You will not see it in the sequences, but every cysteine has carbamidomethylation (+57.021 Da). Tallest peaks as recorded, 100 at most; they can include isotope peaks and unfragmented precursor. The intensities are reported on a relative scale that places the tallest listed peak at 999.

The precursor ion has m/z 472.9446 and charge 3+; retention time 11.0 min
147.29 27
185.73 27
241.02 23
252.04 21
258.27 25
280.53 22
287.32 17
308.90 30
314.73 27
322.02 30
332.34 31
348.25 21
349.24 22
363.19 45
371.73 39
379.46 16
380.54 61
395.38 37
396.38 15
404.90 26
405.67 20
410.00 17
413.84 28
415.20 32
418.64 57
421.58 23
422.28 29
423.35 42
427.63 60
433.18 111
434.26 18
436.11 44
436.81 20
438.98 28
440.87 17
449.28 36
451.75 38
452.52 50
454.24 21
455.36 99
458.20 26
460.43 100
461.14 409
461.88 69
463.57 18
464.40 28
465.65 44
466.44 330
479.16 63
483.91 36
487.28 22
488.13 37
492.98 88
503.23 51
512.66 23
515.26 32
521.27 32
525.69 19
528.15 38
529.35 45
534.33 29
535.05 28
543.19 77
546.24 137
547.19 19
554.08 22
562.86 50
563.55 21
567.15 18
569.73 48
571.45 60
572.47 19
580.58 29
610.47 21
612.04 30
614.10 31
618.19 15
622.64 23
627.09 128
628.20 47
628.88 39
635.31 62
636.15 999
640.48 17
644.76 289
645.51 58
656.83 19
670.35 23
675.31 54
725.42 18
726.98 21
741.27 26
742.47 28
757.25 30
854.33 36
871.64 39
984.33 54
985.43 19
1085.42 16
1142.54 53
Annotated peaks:
y12++	644.76
b7	741.27
b12++	636.15
y5-NH3	546.24
b12-H2O++	627.09
b9++ or y9++	492.98
y5-NH3 isotope	547.19
Top hit: KTSDVPIIMLTAK (about even)
Neutral mass: 1415.812 Da

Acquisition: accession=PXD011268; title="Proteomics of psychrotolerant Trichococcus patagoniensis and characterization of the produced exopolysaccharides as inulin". The sample was sourced from Trichococcus patagoniensis. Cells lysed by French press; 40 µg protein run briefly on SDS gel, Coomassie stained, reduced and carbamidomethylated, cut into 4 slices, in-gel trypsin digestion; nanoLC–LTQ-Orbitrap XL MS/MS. Sample conditions: strain: DSM 18806T; material: cells; treatment: growth at 0 °C; extract: French press lysate, in-gel tryptic digest; fraction: gel slice d. Proteolytic enzyme: trypsin. Fragmentation by CID. Fragment tolerance: 0.5 m/z.